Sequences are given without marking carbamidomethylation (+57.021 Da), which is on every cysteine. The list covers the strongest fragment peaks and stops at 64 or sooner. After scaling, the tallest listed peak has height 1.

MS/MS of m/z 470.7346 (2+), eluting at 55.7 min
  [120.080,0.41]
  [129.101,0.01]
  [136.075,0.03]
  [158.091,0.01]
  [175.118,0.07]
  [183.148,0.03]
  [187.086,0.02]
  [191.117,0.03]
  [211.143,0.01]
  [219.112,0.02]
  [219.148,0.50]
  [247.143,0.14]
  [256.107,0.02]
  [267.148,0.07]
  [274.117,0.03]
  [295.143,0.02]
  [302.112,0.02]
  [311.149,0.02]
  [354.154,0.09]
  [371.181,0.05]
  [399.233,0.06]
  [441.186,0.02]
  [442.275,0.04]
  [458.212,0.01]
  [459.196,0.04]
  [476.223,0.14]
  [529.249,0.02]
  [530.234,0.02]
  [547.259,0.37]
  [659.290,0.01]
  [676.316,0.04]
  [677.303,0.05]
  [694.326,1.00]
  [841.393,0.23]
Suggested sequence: VFFAS(fo)WR
Estimated confidence: probable
Molecular formula: C47H61N11O10 | Calculated monoisotopic mass: 939.4603 Da | Explained intensity: 89% | Bond coverage: 5 of 6 | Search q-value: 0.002 | Observed mass: 939.455 Da | Order not shown by the fragments: S5-W6
Peak labels:
120.08 → F immonium
158.09 → y1-NH3
175.12 → y1
191.12 → int. FA-CO
219.11 → int. FA
219.15 → a2
247.14 → b2
267.15 → int. FF-CO
274.12 → int. S(fo)W-CO
295.14 → int. FF
302.11 → int. S(fo)W
458.21 → y3-H2O
459.20 → y3-NH3
476.22 → y3
529.25 → y4-H2O
530.23 → y4-NH3
547.26 → y4
676.32 → y5-H2O
677.30 → y5-NH3
694.33 → y5
841.39 → y6

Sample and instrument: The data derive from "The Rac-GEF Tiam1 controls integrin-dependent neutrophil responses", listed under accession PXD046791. This one is from Mus musculus. Conditions of this sample: material: neutrophils; treatment: fMLP; bait GST-Rac1-G15A; extract: GST-Rac1-G15A pull-down, high-pH reversed-phase fractions. The proteins had been digested by trypsin. Fragmentation by HCD; spectra measured on Orbitrap Fusion Lumos.